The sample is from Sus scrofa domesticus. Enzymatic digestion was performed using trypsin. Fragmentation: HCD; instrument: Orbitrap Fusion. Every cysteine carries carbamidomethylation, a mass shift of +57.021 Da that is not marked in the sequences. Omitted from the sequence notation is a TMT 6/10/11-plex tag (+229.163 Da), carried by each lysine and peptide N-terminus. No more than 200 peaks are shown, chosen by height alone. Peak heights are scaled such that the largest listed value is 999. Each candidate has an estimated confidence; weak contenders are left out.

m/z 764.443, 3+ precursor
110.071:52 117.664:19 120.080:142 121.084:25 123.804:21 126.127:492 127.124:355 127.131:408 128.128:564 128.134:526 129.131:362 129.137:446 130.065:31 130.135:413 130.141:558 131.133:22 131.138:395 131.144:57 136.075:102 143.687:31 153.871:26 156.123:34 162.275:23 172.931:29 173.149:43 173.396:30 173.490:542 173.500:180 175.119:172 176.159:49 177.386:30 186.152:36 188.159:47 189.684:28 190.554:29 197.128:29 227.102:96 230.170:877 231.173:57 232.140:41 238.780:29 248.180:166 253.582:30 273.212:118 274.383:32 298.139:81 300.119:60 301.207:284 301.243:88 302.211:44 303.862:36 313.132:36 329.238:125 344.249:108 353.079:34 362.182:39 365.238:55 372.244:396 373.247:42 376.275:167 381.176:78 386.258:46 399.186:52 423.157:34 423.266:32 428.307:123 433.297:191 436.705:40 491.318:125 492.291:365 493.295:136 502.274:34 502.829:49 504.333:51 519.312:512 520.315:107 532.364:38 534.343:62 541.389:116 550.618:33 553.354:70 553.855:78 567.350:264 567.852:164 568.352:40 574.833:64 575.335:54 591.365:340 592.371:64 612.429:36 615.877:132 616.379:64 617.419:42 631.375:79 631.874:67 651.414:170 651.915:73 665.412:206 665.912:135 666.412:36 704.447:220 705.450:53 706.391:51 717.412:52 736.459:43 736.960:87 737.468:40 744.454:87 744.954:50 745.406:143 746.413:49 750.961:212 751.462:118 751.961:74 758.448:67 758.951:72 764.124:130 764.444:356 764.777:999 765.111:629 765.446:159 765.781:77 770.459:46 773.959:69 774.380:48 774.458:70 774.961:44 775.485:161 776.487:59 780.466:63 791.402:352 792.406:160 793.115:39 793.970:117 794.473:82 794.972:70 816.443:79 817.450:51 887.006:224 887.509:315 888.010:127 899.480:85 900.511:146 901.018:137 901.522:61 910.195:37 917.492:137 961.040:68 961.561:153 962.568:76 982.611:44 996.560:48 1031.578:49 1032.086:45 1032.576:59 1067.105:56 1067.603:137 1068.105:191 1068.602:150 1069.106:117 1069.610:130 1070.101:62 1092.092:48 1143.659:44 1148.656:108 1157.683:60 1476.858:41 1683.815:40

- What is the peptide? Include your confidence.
  AAFPEATIIKPSDIFGR
Assignment confidence: confident
Next best: -

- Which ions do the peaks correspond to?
  175.119 [y1], 232.140 [y2], 492.291 [y4], 791.402 [y7], 1148.656 [y8], 574.833 [y8++], 631.375 [y9++], 773.959 [y12++], 887.006 [y14++], 301.207 [b1], 372.244 [b2], 519.312 [b3], 745.406 [b5], 816.443 [b6], 917.492 [b7], 1143.659 [b9], 750.961 [b10++], 900.511 [b13++], 362.182 [y3-NH3], 774.380 [y7-NH3], 899.480 [b7-H2O], 273.212 [a1], 344.249 [a2], 491.318 [a3], 717.412 [a5], 764.444 [parent+++], 298.139 [PEA internal], 300.119 [PSD internal], 399.186 [PEAT internal], 120.080 [imm. F], 230.170 [intact tag], 126.127 [reporter ion], 127.124 [reporter ion], 127.131 [reporter ion], 128.128 [reporter ion], 128.134 [reporter ion], 129.131 [reporter ion], 129.137 [reporter ion], 130.135 [reporter ion], 130.141 [reporter ion], 131.133 [reporter ion], 131.138 [reporter ion], 131.144 [reporter ion], 121.084 [imm. F M+1], 231.173 [intact tag M+1], 302.211 [b1 M+1], 373.247 [b2 M+1], 493.295 [y4 M+1], 520.315 [b3 M+1], 575.335 [y8++ M+1], 631.874 [y9++ M+1], 746.413 [b5 M+1], 751.462 [b10++ M+1], 751.961 [b10++ M+2], 774.458 [y12++ M+1], 774.961 [y12++ M+2], 792.406 [y7 M+1], 817.450 [b6 M+1], 887.509 [y14++ M+1], 888.010 [y14++ M+2], 901.018 [b13++ M+1], 901.522 [b13++ M+2]

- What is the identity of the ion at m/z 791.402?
  Peak at m/z 791.402, assigned y7: the last 7 residues (PSDIFGR), charge 1+.

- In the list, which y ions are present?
  y1, y2, y4, y7, y8, y9, y12 and y14.